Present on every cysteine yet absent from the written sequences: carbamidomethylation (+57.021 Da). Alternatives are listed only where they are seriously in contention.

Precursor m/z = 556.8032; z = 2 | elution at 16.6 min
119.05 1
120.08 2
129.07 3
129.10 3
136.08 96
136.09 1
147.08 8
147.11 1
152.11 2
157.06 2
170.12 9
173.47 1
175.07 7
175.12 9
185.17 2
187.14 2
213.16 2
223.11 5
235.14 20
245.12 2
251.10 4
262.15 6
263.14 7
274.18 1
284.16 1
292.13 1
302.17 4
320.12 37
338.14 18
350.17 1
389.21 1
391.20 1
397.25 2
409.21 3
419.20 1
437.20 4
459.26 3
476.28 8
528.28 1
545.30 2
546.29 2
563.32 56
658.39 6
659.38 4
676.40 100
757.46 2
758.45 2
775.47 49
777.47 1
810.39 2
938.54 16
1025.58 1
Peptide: SSYVLSK(+86.04)SR
Conf.: 90%
Formula: C48H81N13O17; Calculated monoisotopic mass: 1111.5873 Da; Error: +4.0 ppm; Share of listed intensity explained: 93%; Backbone bonds with an ion: 8 of 8; Protein match: Glycerol-3-phosphate dehydrogenase, mitochondrial (Gpd2, Q64521); Protein positions: 191-199; Protein's organism: Mus musculus; Neutral mass: 1111.592 Da
Assignments:
| m/z | ion |
|---|---|
| 136.08 | Imm-Y |
| 147.08 | a(2) |
| 157.06 | b(2)-H2O |
| 175.07 | b(2) |
| 175.12 | y(1) |
| 185.17 | int VL-CO |
| 213.16 | int VL |
| 223.11 | int SY-CO |
| 235.14 | int YV-CO |
| 245.12 | y(2)-NH3 |
| 251.10 | int SY |
| 262.15 | y(2) |
| 263.14 | int YV |
| 274.18 | int SK(+86.04)-CO |
| 284.16 | int SK(+86.04)-H2O |
| 302.17 | int SK(+86.04) |
| 320.12 | b(3)-H2O |
| 338.14 | b(3) |
| 350.17 | int SYV |
| 389.21 | int SK(+86.04)S |
| 409.21 | a(4) |
| 419.20 | b(4)-H2O |
| 437.20 | b(4) |
| 459.26 | y(3)-NH3 |
| 476.28 | y(3) |
| 545.30 | y(4)-H2O |
| 546.29 | y(4)-NH3 |
| 563.32 | y(4) |
| 658.39 | y(5)-H2O |
| 676.40 | y(5) |
| 757.46 | y(6)-H2O |
| 775.47 | y(6) |
| 938.54 | y(7) |
| 1025.58 | y(8) |

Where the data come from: Organism: Mus musculus. Brain tissue lysed in 8 M urea, reduced, alkylated, trypsin digested; lactylpeptides enriched with pan anti-lactyllysine antibody beads; nanoLC (EASY-nLC 1000, 15 cm C18) on Q Exactive Plus, DDA top 12. Protein digestion was performed with trypsin. Precursors were fragmented using HCD; instrument: Q Exactive Plus.